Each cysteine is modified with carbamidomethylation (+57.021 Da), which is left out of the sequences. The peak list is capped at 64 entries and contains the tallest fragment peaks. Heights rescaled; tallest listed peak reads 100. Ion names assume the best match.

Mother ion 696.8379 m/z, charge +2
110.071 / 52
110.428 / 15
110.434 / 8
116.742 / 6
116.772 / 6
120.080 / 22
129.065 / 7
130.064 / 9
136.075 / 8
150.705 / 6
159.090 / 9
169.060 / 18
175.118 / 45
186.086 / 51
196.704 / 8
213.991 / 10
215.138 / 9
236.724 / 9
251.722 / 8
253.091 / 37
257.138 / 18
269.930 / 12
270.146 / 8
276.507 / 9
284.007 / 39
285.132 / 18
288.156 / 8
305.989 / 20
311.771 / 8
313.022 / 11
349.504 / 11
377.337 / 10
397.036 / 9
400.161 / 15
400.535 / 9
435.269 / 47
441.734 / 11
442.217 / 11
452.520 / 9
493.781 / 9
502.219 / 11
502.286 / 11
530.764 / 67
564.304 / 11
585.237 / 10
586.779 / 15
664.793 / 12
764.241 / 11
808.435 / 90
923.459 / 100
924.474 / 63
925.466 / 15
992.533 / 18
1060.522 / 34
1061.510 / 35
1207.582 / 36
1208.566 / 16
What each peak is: 175.118 (y1), 435.269 (y3), 564.304 (y4), 808.435 (y6), 923.459 (y7), 1060.522 (y8), 530.764 (y8++), 1207.582 (y9), 186.086 (b2), 585.237 (b5), 169.060 (b2-NH3), 253.091 (internal-HD), 257.138 (internal-FH-CO), 285.132 (internal-FH), 400.161 (internal-FHD), 110.071 (immonium H), 120.080 (immonium F)
Candidates:
1. GQFHDLMELFR	almost certain
Modifications: none; Calculated mass: 1391.6656 Da; Error: -3.1 ppm; Intensity explained: 56%; Cleavages seen: 7 of 10

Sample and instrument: This one is from Homo sapiens. Fragmentation mode: HCD.